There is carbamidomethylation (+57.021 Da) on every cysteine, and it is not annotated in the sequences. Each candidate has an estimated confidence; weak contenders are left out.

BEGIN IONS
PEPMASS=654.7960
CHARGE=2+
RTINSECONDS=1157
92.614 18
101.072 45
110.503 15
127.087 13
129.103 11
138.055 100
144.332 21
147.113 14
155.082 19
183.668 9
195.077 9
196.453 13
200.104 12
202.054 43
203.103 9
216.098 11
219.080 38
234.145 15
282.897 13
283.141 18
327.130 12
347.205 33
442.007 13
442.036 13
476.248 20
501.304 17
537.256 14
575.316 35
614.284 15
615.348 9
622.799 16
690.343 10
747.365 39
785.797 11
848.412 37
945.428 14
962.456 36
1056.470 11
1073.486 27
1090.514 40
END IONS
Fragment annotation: immonium Q 101.072, b2-CH4SO 155.082, b2 219.080, b3-CH4SO 283.141, y3 347.205, y4 476.248, y5 575.316, precursor-CH4SO^2+ 622.799, y6 690.343, y7 747.365, y8 848.412, y9-NH3 945.428, y9 962.456, y10-NH3 1073.486, y10 1090.514
Shortlist:
1) AM(ox)QNTGDVETAR | almost certain
Formula: C50H85N17O22S | Error: -0.1 ppm | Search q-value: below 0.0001 | Organism: Sparus aurata | Neutral mass: 1307.577 Da

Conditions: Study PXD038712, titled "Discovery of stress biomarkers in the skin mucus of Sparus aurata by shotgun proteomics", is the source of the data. Derived from Sparus aurata. Digestion enzyme: trypsin. Spectra were acquired on Q Exactive.